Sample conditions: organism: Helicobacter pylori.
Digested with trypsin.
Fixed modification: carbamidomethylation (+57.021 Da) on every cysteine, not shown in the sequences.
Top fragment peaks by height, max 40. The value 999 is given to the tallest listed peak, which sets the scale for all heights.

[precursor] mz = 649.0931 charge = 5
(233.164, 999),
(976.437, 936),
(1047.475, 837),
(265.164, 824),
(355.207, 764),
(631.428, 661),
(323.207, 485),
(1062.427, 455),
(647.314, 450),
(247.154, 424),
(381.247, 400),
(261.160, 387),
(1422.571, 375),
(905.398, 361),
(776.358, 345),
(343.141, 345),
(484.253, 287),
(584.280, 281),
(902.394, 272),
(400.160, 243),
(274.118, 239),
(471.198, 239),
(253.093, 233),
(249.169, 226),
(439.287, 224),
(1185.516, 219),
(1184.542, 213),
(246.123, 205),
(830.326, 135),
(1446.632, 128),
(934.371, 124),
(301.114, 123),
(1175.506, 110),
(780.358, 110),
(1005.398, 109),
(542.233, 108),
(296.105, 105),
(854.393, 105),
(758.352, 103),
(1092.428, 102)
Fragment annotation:
mz,ion
355.207,y3 +HAK
484.253,y4 +E
647.314,y5 +Y
776.358,y6 +E
905.398,y7 +E
976.437,y8 +A
1047.475,y9 +A
1184.542,y10 +H
1446.632,y12 +FD
780.358,y13(2+) +L
1422.571,b13
758.352,y6-H2O
343.141,b3-H2O
301.114,internal DGAG
400.160,internal FDH
471.198,internal FDHA
Rank 1: SSWCYTHSLDGAGLFLFDHAAEEYEHAK
Probability correct: 90%
Modifications: only the fixed ones
Molecular formula: C146H201N37O46S
Calculated mass: 3240.4247 Da
Share of listed intensity explained: 44%
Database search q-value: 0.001
From protein: Bacterial non-heme ferritin (ftnA, P52093)
Location: 28-55
Organism: Helicobacter pylori
Measured neutral mass: 3240.429 Da